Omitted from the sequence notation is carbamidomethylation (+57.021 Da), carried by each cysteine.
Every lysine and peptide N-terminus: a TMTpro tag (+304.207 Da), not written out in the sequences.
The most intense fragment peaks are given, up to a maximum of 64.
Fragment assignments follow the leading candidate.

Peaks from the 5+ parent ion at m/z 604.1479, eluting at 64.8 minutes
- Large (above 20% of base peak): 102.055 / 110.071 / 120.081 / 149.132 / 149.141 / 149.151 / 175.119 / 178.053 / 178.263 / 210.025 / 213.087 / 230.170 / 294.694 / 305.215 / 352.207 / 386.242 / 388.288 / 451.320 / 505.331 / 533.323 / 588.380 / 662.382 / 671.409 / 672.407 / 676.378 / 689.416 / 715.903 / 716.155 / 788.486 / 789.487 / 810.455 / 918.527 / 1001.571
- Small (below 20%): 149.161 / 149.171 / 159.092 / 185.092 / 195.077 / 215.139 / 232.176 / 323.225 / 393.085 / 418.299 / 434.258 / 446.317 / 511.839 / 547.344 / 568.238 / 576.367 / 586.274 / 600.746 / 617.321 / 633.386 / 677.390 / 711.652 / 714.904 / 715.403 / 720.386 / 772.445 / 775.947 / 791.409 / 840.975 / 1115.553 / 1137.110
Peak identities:
y1 +K	451.320
y2 +H	588.380
y2 2+	294.694
y3 2+ +D	352.207
y9 2+	840.975
b1 +E	434.258
b2 +L	547.344
b4 +DE	791.409
b8 3+	633.386
b13 3+	810.455
precursor-NH3 5+	600.746
immonium E	102.055
immonium H	110.071
whole tag	305.215
Hits:
  ELDELKKEVAMDDHK (prob. 99%)
Chemical formula: C108[13C]28H226N24[15N]8O40S | Precursor error: -0.9 ppm | Bonds covered: 8 of 14 | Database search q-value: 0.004 | Precursor neutral mass: 3015.703 Da | Residues the ladder does not order: D3-E4, L5-K6, K7-E8, V9-D12

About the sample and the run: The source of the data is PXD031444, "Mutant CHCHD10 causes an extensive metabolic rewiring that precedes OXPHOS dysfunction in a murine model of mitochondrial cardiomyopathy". The sample analysed here came from Mus musculus. Sample conditions: material: heart. Cleaved with trypsin. Tandem mass spectra were obtained on Orbitrap Fusion Lumos by means of HCD fragmentation.